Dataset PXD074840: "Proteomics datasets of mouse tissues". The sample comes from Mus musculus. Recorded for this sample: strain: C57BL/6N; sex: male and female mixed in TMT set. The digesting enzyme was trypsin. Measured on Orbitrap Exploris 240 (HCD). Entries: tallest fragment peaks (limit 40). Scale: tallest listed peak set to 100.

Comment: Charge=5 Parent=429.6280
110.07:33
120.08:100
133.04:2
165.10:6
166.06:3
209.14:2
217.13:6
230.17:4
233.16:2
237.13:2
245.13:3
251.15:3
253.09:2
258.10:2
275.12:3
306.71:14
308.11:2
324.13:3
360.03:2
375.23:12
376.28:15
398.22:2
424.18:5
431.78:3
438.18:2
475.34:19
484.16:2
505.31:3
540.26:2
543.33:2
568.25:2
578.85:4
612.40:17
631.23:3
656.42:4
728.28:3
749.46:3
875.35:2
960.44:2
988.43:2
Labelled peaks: 376.28 is y1+ +K[TMT6plex], 475.34 is y2+ +V, 612.40 is y3+ +H, 306.71 is y3++, 749.46 is y4+ +H, 375.23 is y4++, 431.78 is y5++ +I, 505.31 is y6++ +F, 578.85 is y7++ +F, 308.11 is b2+ +FC[Carbamidomethyl], 631.23 is b5+ +ADH, 728.28 is b6+ +P, 875.35 is b7+ +F, 438.18 is b7++, 988.43 is b8+ +L, 568.25 is b9++ +F, 960.44 is a8+, 209.14 is int. HV-CO, 217.13 is int. PF-CO, 237.13 is int. HV, 245.13 is int. PF, 251.15 is int. IH, 253.09 is int. DH, 275.12 is int. HH, 324.13 is int. ADH, 398.22 is int. FIH, 484.16 is int. C[Carbamidomethyl]ADH, 110.07 is imm. H, 120.08 is imm. F, 133.04 is imm. C(cam), 230.17 is intact tag
Suggested sequence: FC[Carbamidomethyl]ADHPFLFFIHHVK[TMT6plex]
Assignment confidence: 99%
Theoretical neutral mass: 2143.1029 Da
Mass error: +0.4 ppm
Intensity explained: 91%
Bonds covered: 11 of 14
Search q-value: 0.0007
Precursor neutral mass: 2143.104 Da
Order not shown by the fragments: F1-C2, A3-H5